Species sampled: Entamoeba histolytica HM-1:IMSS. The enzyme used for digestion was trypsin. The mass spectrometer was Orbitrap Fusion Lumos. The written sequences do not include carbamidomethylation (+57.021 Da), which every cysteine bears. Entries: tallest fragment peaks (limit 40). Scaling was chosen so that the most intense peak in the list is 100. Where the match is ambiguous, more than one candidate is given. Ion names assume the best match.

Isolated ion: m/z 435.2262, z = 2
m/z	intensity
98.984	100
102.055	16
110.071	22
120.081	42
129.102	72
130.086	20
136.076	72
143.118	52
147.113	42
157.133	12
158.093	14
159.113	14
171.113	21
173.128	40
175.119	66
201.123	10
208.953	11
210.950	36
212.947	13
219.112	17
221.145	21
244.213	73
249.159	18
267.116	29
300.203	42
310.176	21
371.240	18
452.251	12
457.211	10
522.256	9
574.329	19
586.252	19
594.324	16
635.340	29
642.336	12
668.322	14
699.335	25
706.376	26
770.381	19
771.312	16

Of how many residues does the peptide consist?
7 amino acid residues.

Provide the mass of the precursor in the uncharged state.
The m/z less the proton mass (1.00728), all multiplied by 2, is 868.438 Da.

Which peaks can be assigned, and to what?
y1 at 147.113, y2 at 310.176, y3 at 457.211, y4 at 586.252, y5 at 699.335, y6 at 770.381, b2 at 171.113, y1-H2O at 129.102, y1-NH3 at 130.086, y4-CH4SO at 522.256, y5-CH4SO at 635.340, y6-CH4SO at 706.376, a2 at 143.118, imm. E at 102.055, imm. Y at 136.076

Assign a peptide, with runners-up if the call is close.
1. VAIEM(+15.99)YK - very strong